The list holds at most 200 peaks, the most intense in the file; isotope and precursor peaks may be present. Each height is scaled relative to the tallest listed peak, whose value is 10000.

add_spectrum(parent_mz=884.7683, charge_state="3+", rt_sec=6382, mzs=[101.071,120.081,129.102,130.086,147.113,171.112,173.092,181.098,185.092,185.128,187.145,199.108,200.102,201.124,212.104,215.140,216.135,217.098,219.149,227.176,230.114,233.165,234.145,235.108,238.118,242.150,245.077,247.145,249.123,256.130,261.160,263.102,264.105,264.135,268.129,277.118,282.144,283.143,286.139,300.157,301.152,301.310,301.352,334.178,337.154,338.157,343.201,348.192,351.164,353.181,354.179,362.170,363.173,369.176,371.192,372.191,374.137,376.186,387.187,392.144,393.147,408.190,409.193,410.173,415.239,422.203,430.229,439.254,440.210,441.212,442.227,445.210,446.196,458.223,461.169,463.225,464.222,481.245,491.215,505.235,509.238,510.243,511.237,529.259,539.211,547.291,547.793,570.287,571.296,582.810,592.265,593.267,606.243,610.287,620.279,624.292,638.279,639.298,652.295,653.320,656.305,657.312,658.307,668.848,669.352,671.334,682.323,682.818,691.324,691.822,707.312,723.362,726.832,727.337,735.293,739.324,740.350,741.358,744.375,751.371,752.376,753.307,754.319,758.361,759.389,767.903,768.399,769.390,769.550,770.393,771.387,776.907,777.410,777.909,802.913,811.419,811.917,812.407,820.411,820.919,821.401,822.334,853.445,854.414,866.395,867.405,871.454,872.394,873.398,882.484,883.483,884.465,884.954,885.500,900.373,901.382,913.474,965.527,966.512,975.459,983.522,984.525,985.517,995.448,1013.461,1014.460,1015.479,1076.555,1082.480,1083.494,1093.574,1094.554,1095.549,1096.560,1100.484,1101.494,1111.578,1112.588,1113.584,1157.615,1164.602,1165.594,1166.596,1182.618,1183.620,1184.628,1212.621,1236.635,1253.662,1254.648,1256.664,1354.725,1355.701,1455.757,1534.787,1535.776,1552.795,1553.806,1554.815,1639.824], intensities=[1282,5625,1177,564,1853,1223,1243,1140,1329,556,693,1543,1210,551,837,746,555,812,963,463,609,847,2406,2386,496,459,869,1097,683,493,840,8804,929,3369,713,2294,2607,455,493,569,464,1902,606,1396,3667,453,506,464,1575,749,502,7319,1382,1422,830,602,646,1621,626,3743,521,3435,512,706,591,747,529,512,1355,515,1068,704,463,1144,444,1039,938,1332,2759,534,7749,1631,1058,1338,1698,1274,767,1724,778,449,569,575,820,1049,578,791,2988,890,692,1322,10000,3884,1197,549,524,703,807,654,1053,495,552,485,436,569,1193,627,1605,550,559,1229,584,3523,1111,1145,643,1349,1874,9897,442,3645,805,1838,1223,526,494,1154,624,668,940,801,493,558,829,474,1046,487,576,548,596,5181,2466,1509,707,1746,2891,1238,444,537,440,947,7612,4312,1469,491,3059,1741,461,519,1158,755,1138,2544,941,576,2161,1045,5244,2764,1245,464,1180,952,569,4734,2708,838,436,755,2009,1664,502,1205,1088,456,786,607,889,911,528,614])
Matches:
- FDVFEDFISPTTAAQTLLFTACSK: 0.99
Mods: none | Formula: C122H182N26O38S | Precursor mass error: +0.1 ppm | Intensity explained: 74% | Bond coverage: 20 of 23 | Measured neutral mass: 2651.283 Da
Fragment ions:
656.305,y6
769.390,y7
263.102,b2
509.238,b4
983.522,y9
362.170,b3
120.081,imm. F
1111.578,y10
882.484,y8
1182.618,y11
984.525,y9 M+1
657.312,y6 M+1
392.144,internal FED
337.154,y3
770.393,y7 M+1
753.307,b6
408.190,y4
1013.461,b8
638.279,b5
900.373,b7
1112.588,y10 M+1
491.215,internal DVFE
1183.620,y11 M+1
282.144,internal PTT-H2O
1094.554,y10-NH3
883.483,y8 M+1
234.145,y2
235.108,a2
277.118,internal FE
1100.484,b9
1253.662,y12
768.399,y15-NH3^2+
147.113,y1
776.907,y15^2+
1014.460,b8 M+1
570.287,internal PTTAAQ
539.211,internal FEDF
510.243,b4 M+1
376.186,internal VFE
199.108,internal PT
334.178,a3
363.173,b3 M+1
767.903,y15-H2O^2+
481.245,a4
185.092,internal SP
101.071,imm. Q
547.291,y10-H2O^2+
1113.584,y10 M+2
173.092,internal TA
901.382,b7 M+1
751.371,y7-H2O
171.112,internal PT-CO
777.410,y15^2+ M+1
200.102,internal AQ
735.293,b6-H2O
1164.602,y11-H2O
129.102,y1-H2O
1082.480,b9-H2O
811.419,y16-H2O^2+
181.098,internal PT-H2O
1093.574,y10-H2O
247.145,internal VF
442.227,internal PTTAA
610.287,a5
1101.494,b9 M+1
219.149,internal VF-CO
1095.549,y10-NH3 M+1
820.411,y16^2+
264.105,b2 M+1
1553.806,y15 M+1
1552.795,y15
245.077,internal ED
233.165,internal FI-CO
261.160,internal FI
1184.628,y11 M+2
212.104,internal QT-H2O
371.192,internal PTTA
820.919,y16^2+ M+1
1534.787,y15-H2O
547.793,y10-H2O^2+ M+1
1236.635,y12-NH3
215.140,internal TL
268.129,internal SPT-H2O
187.145,internal TL-CO
249.123,internal FT
374.137,internal FED-H2O
387.187,internal SPTT
811.917,y16-H2O^2+ M+1
1639.824,y16
230.114,internal QT
752.376,y7-H2O M+1
1096.560,y10-NH3 M+2
300.157,internal PTT
130.086,y1-NH3
216.135,y2-H2O
201.124,internal IS
668.848,y13-H2O^2+
1554.815,y15 M+2
777.909,y15^2+ M+2
669.352,y13-H2O^2+ M+1
393.147,internal FED M+1
409.193,y4 M+1
286.139,internal SPT
995.448,b8-H2O
348.192,internal FIS
301.152,internal AQT
227.176,internal LL
1455.757,y14
338.157,y3 M+1
582.810,y11-H2O^2+

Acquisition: In terms of species, the sample is from Mus musculus. Sample conditions: strain: C57BL/10J; extract: SDS lysate, MED FASP LysC and trypsin digest. Proteolysis was carried out with trypsin. Spectra from Q Exactive HF, fragmentation method HCD.